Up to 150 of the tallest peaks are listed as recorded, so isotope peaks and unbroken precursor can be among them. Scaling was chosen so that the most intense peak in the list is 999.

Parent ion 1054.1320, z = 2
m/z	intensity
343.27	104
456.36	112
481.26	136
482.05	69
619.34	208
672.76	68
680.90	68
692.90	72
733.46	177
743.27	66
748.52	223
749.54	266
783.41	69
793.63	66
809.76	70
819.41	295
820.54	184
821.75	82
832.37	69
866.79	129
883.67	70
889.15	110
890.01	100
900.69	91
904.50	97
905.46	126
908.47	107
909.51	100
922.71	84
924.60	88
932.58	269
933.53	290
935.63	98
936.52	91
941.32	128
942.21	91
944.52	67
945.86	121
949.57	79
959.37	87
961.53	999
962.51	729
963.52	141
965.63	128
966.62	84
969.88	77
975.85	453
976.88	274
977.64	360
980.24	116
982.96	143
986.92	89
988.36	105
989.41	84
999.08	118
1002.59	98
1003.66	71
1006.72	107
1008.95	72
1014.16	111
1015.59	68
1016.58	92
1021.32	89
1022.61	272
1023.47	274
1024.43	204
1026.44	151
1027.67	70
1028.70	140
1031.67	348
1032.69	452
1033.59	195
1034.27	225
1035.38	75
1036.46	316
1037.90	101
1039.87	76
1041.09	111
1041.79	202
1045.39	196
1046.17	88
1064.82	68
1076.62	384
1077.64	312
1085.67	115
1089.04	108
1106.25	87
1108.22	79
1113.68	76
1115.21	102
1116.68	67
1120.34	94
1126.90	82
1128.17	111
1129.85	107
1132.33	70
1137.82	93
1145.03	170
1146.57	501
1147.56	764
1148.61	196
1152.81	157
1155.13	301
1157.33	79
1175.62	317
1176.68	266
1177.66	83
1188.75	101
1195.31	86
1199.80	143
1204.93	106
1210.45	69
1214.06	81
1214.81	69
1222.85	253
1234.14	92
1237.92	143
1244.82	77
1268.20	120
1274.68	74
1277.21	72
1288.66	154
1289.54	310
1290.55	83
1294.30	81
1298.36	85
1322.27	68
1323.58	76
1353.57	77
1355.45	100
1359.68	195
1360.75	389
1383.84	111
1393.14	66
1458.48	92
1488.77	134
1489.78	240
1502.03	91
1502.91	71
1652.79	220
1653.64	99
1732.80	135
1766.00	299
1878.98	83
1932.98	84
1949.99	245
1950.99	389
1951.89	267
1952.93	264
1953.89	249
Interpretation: (+229.16)-LLYEALVDC(+125.05)K(+229.16)K(+229.16) (prob. 0.99)
Modified residues: a TMT 6/10/11-plex tag on the N-terminus, N-ethylmaleimide on C9, a TMT 6/10/11-plex tag on K10 and a TMT 6/10/11-plex tag on K11
Molecular formula: C89[13C]12H166N17[15N]3O25S
Mass error: +6.0 ppm
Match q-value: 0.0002
Source protein: Eukaryotic translation initiation factor 3 subunit M (Eif3m, Q99JX4)
Order taken from the database: none
Fragment ions:
m/z 343.27: b1+
m/z 456.36: b2+
m/z 619.34: b3+
m/z 680.90: y7++
m/z 733.46: y2+
m/z 748.52: b4+
m/z 819.41: b5+
m/z 820.54: b5+ isotope
m/z 932.58: b6+
m/z 944.52: y3-NH3+
m/z 961.53: y3+
m/z 962.51: y3+ isotope
m/z 1031.67: b7+
m/z 1076.62: y4+
m/z 1077.64: y4+ isotope
m/z 1146.57: b8+
m/z 1175.62: y5+
m/z 1176.68: y5+ isotope
m/z 1288.66: y6+
m/z 1359.68: y7+
m/z 1488.77: y8+

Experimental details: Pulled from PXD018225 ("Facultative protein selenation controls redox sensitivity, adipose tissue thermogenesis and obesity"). The sample originates from Mus musculus. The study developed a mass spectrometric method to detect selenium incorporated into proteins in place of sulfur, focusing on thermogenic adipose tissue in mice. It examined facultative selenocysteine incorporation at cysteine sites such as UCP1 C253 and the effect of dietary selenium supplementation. Proteolytic enzyme: trypsin. Mass spectrometer LTQ Orbitrap Velos, fragmentation CID. Fragment m/z values are accurate only to about 0.5.